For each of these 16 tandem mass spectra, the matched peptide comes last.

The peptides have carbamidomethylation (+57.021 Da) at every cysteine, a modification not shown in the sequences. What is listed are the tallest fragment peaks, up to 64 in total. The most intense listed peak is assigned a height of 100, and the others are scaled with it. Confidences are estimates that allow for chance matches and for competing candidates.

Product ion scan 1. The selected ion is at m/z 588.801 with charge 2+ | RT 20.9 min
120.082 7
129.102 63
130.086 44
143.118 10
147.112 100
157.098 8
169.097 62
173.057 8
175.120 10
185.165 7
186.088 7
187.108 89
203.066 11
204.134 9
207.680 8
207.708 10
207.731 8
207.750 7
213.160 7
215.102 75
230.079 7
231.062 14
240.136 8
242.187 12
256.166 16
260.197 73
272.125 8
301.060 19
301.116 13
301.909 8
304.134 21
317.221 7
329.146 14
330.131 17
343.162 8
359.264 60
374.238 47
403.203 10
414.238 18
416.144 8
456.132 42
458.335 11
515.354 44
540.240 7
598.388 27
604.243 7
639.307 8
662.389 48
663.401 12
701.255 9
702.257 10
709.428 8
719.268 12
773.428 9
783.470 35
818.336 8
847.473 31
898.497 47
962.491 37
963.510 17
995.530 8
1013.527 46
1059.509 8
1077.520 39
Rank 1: VDDGQM[+15.9949]GVVLK
Certainty: 99%
Next best: -
Ions assigned: [(129.102, "y1-H2O"), (130.086, "y1-NH3"), (147.112, "y1"), (157.098, "int GV"), (173.057, "int DG"), (185.165, "int VL-CO"), (186.088, "int GQ"), (187.108, "a2"), (203.066, "int DD-CO"), (213.160, "int VL"), (215.102, "b2"), (231.062, "int DD"), (242.187, "y2-H2O"), (256.166, "int GVV"), (260.197, "y2"), (301.116, "int DGQ"), (304.134, "int M[+15.9949]GV"), (330.131, "b3"), (359.264, "y3"), (403.203, "int M[+15.9949]GVV"), (416.144, "int DDGQ"), (458.335, "y4"), (515.354, "y5"), (598.388, "y6-CH4SO"), (662.389, "y6"), (701.255, "b7-H2O"), (719.268, "b7"), (773.428, "y7-NH3"), (783.470, "y8-CH4SO"), (818.336, "b8"), (847.473, "y8"), (898.497, "y9-CH4SO"), (962.491, "y9"), (1013.527, "y10-CH4SO"), (1059.509, "y10-H2O"), (1077.520, "y10")]

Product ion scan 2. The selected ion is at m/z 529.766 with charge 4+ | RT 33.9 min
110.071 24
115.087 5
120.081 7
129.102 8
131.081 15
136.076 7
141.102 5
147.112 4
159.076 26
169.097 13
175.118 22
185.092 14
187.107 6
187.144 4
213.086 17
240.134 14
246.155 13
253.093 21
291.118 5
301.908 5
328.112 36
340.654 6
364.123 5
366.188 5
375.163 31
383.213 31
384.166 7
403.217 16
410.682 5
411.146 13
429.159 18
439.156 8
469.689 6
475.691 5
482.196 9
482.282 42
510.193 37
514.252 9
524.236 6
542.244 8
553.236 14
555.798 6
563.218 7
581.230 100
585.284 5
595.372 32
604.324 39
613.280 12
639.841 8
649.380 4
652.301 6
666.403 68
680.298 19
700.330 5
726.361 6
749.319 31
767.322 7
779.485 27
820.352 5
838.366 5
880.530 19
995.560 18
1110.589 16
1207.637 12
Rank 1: HDEGAAVSAAPDDTLAIVHAR
Certainty: 99%
Next best: -
Ions assigned: [(110.071, "imm H"), (131.081, "int SA-CO"), (141.102, "int AP-CO"), (159.076, "int SA"), (169.097, "int AP"), (175.118, "y1"), (185.092, "int PD-CO"), (187.107, "int VS"), (213.086, "int PD"), (240.134, "int AAP"), (246.155, "y2"), (253.093, "b2"), (291.118, "b6 2+"), (328.112, "int PDD"), (340.654, "b7 2+"), (364.123, "b3-H2O"), (366.188, "y3-NH3"), (375.163, "b8-H2O 2+"), (383.213, "y3"), (384.166, "b8 2+"), (403.217, "y11 3+"), (410.682, "b9-H2O 2+"), (429.159, "int PDDT"), (439.156, "b4"), (482.196, "a5"), (482.282, "y4"), (510.193, "b5"), (542.244, "int PDDTL"), (553.236, "a6"), (555.798, "y10 2+"), (563.218, "b6-H2O"), (581.230, "b6"), (604.324, "y11 2+"), (613.280, "int PDDTLA"), (639.841, "y12 2+"), (649.380, "y6-NH3"), (652.301, "a7"), (666.403, "y6"), (680.298, "b7"), (749.319, "b8-H2O"), (767.322, "b8"), (779.485, "y7"), (820.352, "b9-H2O"), (838.366, "b9"), (880.530, "y8"), (995.560, "y9"), (1110.589, "y10"), (1207.637, "y11")]

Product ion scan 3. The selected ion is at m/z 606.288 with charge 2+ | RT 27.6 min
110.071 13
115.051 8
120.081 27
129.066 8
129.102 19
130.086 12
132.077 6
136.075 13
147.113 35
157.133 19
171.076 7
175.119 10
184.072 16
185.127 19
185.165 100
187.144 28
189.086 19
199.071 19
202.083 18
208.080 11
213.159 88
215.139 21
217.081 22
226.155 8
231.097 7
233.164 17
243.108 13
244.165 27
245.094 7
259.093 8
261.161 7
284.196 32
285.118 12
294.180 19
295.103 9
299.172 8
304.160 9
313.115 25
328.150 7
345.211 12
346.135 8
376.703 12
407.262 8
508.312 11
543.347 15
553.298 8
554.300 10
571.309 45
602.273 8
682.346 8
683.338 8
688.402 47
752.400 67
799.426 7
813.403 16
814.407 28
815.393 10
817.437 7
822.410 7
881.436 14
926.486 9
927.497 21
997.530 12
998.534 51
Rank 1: GGSEEPM[+15.9949]TLFK
Certainty: 99%
Next best: -
Ions assigned: [(115.051, "b2"), (120.081, "imm F"), (129.102, "y1-H2O"), (130.086, "y1-NH3"), (147.113, "y1"), (184.072, "b3-H2O"), (202.083, "b3"), (294.180, "y2"), (313.115, "b4-H2O"), (376.703, "y6 2+"), (407.262, "y3"), (508.312, "y4"), (688.402, "y6-CH4SO"), (752.400, "y6"), (881.436, "y7")]

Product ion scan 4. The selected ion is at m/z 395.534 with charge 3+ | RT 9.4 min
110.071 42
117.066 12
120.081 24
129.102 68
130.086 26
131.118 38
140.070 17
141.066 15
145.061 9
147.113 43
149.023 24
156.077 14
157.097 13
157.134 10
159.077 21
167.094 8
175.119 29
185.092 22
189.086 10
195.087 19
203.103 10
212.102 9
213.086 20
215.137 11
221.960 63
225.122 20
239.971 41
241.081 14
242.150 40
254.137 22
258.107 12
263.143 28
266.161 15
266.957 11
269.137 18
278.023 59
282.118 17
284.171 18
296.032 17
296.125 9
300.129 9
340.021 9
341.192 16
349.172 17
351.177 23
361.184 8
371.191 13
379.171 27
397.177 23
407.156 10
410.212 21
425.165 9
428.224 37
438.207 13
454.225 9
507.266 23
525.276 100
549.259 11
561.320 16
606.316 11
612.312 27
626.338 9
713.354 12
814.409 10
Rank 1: LQETTSPSGHK
Certainty: 99%
Next best: -
Ions assigned: [(110.071, "imm H"), (129.102, "y1-H2O"), (130.086, "y1-NH3"), (147.113, "y1"), (225.122, "b2-NH3"), (242.150, "b2"), (254.137, "y5-H2O 2+"), (263.143, "y5 2+"), (266.161, "y2-H2O"), (282.118, "int SGH"), (284.171, "y2"), (341.192, "y3"), (371.191, "b3"), (379.171, "int PSGH"), (410.212, "y4-H2O"), (428.224, "y4"), (454.225, "b4-H2O"), (507.266, "y5-H2O"), (525.276, "y5"), (612.312, "y6"), (713.354, "y7"), (814.409, "y8")]

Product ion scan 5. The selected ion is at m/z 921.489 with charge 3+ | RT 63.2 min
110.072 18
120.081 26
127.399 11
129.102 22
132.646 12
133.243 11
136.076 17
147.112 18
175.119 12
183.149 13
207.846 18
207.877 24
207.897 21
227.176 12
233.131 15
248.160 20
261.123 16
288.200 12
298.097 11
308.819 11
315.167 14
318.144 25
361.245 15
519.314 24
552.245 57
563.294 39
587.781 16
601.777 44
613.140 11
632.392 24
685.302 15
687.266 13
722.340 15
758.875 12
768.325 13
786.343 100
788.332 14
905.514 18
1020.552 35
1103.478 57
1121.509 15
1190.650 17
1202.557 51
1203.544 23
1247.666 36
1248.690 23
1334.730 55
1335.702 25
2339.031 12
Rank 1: SHLM[+15.9949]SDVPYGVLLSGGLDSSVISAITK
Certainty: 90%
Next best: -
Ions assigned: [(110.072, "imm H"), (129.102, "y1-H2O"), (136.076, "imm Y"), (147.112, "y1"), (227.176, "int LL"), (248.160, "y2"), (261.123, "int PY"), (315.167, "int LSGG"), (318.144, "int PYG"), (361.245, "y3"), (519.314, "y5"), (552.245, "b10 2+"), (601.777, "b11 2+"), (632.392, "y6"), (687.266, "b6"), (722.340, "b7-CH4SO"), (768.325, "b7-H2O"), (786.343, "b7"), (905.514, "y9"), (1020.552, "y10"), (1103.478, "b10"), (1190.650, "y12"), (1202.557, "b11"), (1247.666, "y13"), (1334.730, "y14")]

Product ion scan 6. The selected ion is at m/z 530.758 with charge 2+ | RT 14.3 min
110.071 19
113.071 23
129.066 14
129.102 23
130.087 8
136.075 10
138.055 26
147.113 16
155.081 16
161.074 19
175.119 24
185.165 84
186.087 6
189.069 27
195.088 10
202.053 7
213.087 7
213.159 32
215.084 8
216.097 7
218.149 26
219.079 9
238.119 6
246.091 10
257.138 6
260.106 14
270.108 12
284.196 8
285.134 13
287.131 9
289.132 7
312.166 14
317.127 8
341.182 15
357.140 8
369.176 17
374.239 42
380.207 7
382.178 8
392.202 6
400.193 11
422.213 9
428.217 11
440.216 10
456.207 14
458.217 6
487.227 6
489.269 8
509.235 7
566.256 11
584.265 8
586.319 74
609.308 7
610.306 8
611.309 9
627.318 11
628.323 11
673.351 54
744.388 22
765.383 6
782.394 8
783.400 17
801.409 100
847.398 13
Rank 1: AGMGASPDGVAK
Certainty: 99%
Next best: -
Ions assigned: [(129.066, "b2"), (129.102, "y1-H2O"), (130.087, "y1-NH3"), (147.113, "y1"), (216.097, "int GAS"), (218.149, "y2"), (246.091, "int GMG"), (260.106, "b3"), (270.108, "int PDG"), (289.132, "a4"), (317.127, "b4"), (357.140, "int SPDG"), (369.176, "int PDGV"), (374.239, "y4"), (392.202, "y9-H2O 2+"), (440.216, "int PDGVA"), (458.217, "y10-NH3 2+"), (489.269, "y5"), (586.319, "y6"), (673.351, "y7"), (744.388, "y8"), (783.400, "y9-H2O"), (801.409, "y9")]

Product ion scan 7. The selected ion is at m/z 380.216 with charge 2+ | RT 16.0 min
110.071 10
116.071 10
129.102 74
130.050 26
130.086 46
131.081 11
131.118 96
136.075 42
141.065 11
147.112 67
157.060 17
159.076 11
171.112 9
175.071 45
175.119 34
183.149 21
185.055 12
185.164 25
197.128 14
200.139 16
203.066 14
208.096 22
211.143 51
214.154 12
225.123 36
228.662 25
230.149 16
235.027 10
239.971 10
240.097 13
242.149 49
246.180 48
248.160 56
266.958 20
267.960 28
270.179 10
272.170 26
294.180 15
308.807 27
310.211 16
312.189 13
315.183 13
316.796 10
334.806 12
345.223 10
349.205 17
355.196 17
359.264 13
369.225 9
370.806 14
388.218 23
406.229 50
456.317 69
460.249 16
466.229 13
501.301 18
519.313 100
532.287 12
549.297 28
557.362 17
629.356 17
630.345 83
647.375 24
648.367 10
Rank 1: DSTPLVK
Certainty: 98%
Next best: -
Ions assigned: [(129.102, "y1-H2O"), (130.086, "y1-NH3"), (147.112, "y1"), (175.071, "a2"), (185.055, "b2-H2O"), (203.066, "b2"), (228.662, "y4 2+"), (246.180, "y2"), (270.179, "y5-H2O 2+"), (294.180, "int TPL-H2O"), (310.211, "int PLV"), (312.189, "int TPL"), (359.264, "y3"), (456.317, "y4"), (557.362, "y5")]

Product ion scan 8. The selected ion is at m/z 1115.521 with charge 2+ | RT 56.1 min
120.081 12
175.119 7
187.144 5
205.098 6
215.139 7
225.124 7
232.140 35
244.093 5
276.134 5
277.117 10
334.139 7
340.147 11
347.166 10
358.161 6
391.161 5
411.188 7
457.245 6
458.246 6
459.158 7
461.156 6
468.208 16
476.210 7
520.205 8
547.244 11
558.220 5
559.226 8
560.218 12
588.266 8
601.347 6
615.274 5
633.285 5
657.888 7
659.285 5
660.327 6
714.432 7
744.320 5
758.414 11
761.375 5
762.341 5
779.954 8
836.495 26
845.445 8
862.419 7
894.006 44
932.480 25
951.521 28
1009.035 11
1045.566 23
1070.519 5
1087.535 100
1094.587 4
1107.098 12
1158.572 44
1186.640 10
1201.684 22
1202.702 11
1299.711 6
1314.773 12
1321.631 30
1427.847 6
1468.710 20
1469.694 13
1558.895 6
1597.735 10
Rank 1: ELDAGFEFYAPQTTLAEDGR
Certainty: 99%
Next best: -
Ions assigned: [(120.081, "imm F"), (175.119, "y1"), (205.098, "int GF"), (215.139, "a2"), (225.124, "b2-H2O"), (232.140, "y2"), (244.093, "int DAG"), (276.134, "int AGF"), (277.117, "int FE"), (334.139, "int GFE"), (340.147, "b3-H2O"), (347.166, "y3"), (358.161, "b3"), (391.161, "int DAGF"), (411.188, "b4-H2O"), (468.208, "b5-H2O"), (476.210, "y4"), (547.244, "y5"), (615.274, "b6-H2O"), (633.285, "b6"), (660.327, "y6"), (744.320, "b7-H2O"), (761.375, "y7"), (862.419, "y8"), (1070.519, "y10-NH3"), (1087.535, "y10"), (1158.572, "y11"), (1321.631, "y12"), (1468.710, "y13"), (1597.735, "y14")]

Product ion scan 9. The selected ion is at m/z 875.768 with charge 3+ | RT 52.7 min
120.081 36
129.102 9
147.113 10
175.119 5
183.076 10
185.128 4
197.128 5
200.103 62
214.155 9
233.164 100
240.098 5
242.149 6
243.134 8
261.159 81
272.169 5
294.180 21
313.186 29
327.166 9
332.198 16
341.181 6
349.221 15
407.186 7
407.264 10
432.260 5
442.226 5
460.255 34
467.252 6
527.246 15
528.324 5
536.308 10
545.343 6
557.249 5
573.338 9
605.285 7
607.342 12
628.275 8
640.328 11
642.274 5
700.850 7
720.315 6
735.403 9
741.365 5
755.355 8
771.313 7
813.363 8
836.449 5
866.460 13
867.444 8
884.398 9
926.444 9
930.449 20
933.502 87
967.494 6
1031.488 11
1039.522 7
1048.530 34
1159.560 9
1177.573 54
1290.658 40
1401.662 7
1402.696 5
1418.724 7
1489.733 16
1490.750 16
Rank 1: HFSQANQLLEQQGLTPIDWM[+15.9949]PR
Certainty: 90%
Next best: -
Ions assigned: [(120.081, "imm F"), (175.119, "y1"), (272.169, "y2"), (407.186, "b7 2+"), (605.285, "y4"), (720.315, "y5"), (741.365, "b13 2+"), (813.363, "b7"), (926.444, "b8"), (930.449, "y7"), (967.494, "y8-CH4SO"), (1031.488, "y8"), (1039.522, "b9"), (1177.573, "b20 2+")]

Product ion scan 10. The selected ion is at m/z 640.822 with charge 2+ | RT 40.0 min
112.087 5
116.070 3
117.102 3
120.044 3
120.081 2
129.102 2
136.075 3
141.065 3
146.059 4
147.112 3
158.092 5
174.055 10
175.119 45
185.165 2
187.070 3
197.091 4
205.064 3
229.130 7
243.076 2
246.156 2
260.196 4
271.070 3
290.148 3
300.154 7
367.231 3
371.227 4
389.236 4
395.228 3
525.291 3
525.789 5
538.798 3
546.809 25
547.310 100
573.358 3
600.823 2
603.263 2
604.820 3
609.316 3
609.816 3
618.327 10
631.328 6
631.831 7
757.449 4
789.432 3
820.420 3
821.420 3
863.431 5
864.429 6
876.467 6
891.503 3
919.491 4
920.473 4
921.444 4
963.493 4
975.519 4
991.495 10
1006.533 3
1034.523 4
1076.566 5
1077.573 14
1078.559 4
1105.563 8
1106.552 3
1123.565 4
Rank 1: M[+15.9949]GTSMAVDIALR
Certainty: 90%
Next best: -
Ions assigned: [(112.087, "imm R-NH3"), (141.065, "b2-CH4SO"), (158.092, "y1-NH3"), (175.119, "y1"), (205.064, "b2"), (538.798, "y10 2+"), (757.449, "y7"), (975.519, "y9"), (1076.566, "y10")]

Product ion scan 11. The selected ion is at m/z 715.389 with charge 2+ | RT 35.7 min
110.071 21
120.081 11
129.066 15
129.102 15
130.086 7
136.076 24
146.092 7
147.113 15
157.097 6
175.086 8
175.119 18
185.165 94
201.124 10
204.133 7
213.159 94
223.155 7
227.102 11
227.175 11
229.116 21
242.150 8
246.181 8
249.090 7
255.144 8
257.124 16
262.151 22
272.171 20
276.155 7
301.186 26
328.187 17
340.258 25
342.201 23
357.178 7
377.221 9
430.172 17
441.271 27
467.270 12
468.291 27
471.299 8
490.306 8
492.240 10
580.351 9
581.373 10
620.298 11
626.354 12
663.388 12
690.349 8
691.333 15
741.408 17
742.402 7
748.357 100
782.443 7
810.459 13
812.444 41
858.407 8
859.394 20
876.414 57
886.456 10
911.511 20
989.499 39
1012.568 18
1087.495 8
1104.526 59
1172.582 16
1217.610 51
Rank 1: IVIDLQGAQTESR
Certainty: 99%
Next best: -
Ions assigned: [(129.066, "int GA"), (175.119, "y1"), (185.165, "a2"), (201.124, "int ID-CO"), (213.159, "b2"), (229.116, "int ID"), (242.150, "int LQ"), (257.124, "int QGA"), (262.151, "y2"), (328.187, "int VID"), (342.201, "int IDL"), (357.178, "int DLQ"), (441.271, "b4"), (492.240, "y4"), (620.298, "y5"), (691.333, "y6"), (748.357, "y7"), (858.407, "y8-H2O"), (859.394, "y8-NH3"), (876.414, "y8"), (989.499, "y9"), (1087.495, "y10-NH3"), (1104.526, "y10"), (1217.610, "y11")]

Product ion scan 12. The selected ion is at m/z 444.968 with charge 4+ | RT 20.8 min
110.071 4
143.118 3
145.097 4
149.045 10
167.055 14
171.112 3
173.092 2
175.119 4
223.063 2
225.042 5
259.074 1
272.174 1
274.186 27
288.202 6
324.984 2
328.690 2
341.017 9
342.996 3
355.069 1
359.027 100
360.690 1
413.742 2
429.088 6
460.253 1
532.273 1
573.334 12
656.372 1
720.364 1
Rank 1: TAEGIHGLAEEHEDIR
Certainty: 90%
Next best: -
Ions assigned: [(110.071, "imm H"), (145.097, "a2"), (173.092, "b2"), (175.119, "y1"), (288.202, "y2"), (532.273, "y4")]

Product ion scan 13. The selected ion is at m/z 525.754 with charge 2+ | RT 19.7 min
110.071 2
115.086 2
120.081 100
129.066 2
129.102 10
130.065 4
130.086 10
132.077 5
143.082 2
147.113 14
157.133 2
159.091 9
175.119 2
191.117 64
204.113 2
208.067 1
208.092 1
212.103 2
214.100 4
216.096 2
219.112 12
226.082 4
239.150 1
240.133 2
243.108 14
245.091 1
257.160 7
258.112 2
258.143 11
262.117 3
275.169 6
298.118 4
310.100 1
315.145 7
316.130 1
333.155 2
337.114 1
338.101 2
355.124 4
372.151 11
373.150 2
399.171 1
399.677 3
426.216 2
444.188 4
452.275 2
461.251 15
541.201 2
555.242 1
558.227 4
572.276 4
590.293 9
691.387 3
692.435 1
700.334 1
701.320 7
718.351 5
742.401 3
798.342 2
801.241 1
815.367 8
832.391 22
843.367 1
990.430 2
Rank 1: AFNQEWQK
Certainty: 99%
Next best: -
Ions assigned: [(120.081, "imm F"), (129.102, "y1-H2O"), (130.086, "y1-NH3"), (147.113, "y1"), (159.091, "imm W"), (191.117, "a2"), (219.112, "b2"), (243.108, "int NQ"), (257.160, "y2-H2O"), (258.143, "y2-NH3"), (262.117, "int FN"), (275.169, "y2"), (315.145, "b3-H2O"), (316.130, "b3-NH3"), (333.155, "b3"), (372.151, "int NQE"), (444.188, "b4-NH3"), (461.251, "y3"), (558.227, "int NQEW"), (590.293, "y4"), (701.320, "y5-NH3"), (718.351, "y5"), (815.367, "y6-NH3"), (832.391, "y6")]

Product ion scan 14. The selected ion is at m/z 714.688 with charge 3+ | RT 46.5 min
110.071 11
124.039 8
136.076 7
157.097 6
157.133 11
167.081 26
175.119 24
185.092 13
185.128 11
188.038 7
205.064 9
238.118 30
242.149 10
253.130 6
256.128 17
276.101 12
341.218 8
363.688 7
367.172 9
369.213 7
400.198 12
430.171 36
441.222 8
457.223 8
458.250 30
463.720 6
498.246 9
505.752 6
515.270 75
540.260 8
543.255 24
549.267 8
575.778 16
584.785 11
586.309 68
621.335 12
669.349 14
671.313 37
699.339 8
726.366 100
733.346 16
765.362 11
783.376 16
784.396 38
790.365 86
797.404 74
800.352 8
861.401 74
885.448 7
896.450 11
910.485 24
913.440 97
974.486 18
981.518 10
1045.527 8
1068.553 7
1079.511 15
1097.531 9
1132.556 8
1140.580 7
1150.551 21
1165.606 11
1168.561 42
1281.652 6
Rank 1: YEHIQLEPSALAGM[+15.9949]AGPWR
Certainty: 99%
Next best: -
Ions assigned: [(110.071, "imm H"), (136.076, "imm Y"), (157.097, "int PS-CO"), (157.133, "int AL-CO"), (167.081, "int PS-H2O"), (175.119, "y1"), (185.092, "int PS"), (185.128, "int AL"), (205.064, "int GM[+15.9949]"), (238.118, "int PSA-H2O"), (242.149, "int IQ"), (256.128, "int PSA"), (276.101, "int AGM[+15.9949]"), (367.172, "y6 2+"), (369.213, "int PSAL"), (430.171, "b3"), (441.222, "y3-NH3"), (457.223, "b7 2+"), (458.250, "y3"), (498.246, "y4-NH3"), (505.752, "b8 2+"), (515.270, "y4"), (540.260, "b9-H2O 2+"), (543.255, "b4"), (549.267, "b9 2+"), (575.778, "b10-H2O 2+"), (584.785, "b10 2+"), (586.309, "y5"), (669.349, "y6-CH4SO"), (671.313, "b5"), (726.366, "y7-CH4SO"), (733.346, "y6"), (784.396, "b6"), (790.365, "y7"), (797.404, "y8-CH4SO"), (861.401, "y8"), (885.448, "a7"), (910.485, "y9-CH4SO"), (913.440, "b7"), (974.486, "y9"), (1045.527, "y10"), (1068.553, "y11-CH4SO"), (1079.511, "b9-H2O"), (1097.531, "b9"), (1132.556, "y11"), (1150.551, "b10-H2O"), (1165.606, "y12-CH4SO"), (1168.561, "b10"), (1281.652, "b11")]

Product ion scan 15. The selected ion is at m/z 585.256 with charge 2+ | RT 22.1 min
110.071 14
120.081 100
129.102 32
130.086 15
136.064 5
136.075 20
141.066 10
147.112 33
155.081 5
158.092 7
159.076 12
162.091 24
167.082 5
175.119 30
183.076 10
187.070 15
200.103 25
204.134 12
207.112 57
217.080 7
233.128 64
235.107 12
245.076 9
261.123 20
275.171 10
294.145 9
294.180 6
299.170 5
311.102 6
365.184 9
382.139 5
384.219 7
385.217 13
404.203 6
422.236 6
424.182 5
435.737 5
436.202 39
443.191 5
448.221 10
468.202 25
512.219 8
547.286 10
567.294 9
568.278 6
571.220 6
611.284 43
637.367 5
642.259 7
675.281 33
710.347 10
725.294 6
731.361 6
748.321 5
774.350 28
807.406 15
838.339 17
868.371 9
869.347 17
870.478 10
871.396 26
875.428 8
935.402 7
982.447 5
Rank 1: FSPYYM[+15.9949]AM[+15.9949]K
Certainty: 99%
Next best: -
Ions assigned: [(120.081, "imm F"), (129.102, "y1-H2O"), (130.086, "y1-NH3"), (136.075, "imm Y"), (147.112, "y1"), (207.112, "a2"), (235.107, "b2"), (294.145, "y2"), (365.184, "y3"), (382.139, "int YM[+15.9949]A"), (424.182, "int PYY"), (436.202, "y7-CH4SO 2+"), (448.221, "y4-CH4SO"), (468.202, "y7 2+"), (512.219, "y4"), (571.220, "int PYYM[+15.9949]"), (611.284, "y5-CH4SO"), (642.259, "int PYYM[+15.9949]A"), (675.281, "y5"), (774.350, "y6-CH4SO"), (838.339, "y6"), (871.396, "y7-CH4SO"), (935.402, "y7")]

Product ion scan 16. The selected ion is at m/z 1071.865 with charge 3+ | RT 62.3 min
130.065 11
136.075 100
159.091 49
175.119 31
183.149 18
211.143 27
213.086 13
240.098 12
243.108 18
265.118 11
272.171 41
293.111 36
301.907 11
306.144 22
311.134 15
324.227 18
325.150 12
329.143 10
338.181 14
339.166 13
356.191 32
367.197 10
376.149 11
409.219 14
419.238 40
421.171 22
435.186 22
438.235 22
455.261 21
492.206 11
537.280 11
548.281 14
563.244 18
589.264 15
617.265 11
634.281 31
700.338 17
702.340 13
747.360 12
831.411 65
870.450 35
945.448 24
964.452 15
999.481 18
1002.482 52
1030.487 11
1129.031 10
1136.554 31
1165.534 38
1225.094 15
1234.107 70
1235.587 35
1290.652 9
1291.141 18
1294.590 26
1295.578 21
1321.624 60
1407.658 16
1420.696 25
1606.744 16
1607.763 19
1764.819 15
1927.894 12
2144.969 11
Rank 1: AAYEQALPLLSEYGTWVGQHEGLYQAYR
Certainty: 99%
Next best: -
Ions assigned: [(136.075, "imm Y"), (159.091, "imm W"), (175.119, "y1"), (183.149, "int LP-CO"), (211.143, "int LP"), (265.118, "int YE-CO"), (293.111, "int YE"), (306.144, "b3"), (311.134, "int EQA-H2O"), (324.227, "int LPL"), (329.143, "int EQA"), (338.181, "y2"), (409.219, "y3"), (421.171, "int YEQ"), (435.186, "b4"), (492.206, "int AYEQ"), (537.280, "y4"), (563.244, "b5"), (617.265, "b6-NH3"), (634.281, "b6"), (700.338, "y5"), (702.340, "y12-NH3 2+"), (747.360, "b7"), (870.450, "y7"), (964.452, "y16 2+"), (999.481, "y8"), (1129.031, "y19 2+"), (1136.554, "y9"), (1225.094, "y21-H2O 2+"), (1234.107, "y21 2+"), (1290.652, "y22 2+"), (1321.624, "y11"), (1420.696, "y12"), (1607.763, "b15"), (1764.819, "y15"), (1927.894, "y16")]

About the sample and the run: The peptides come from proteins digested with trypsin. The measurements used Q Exactive as the mass spectrometer and HCD for fragmentation.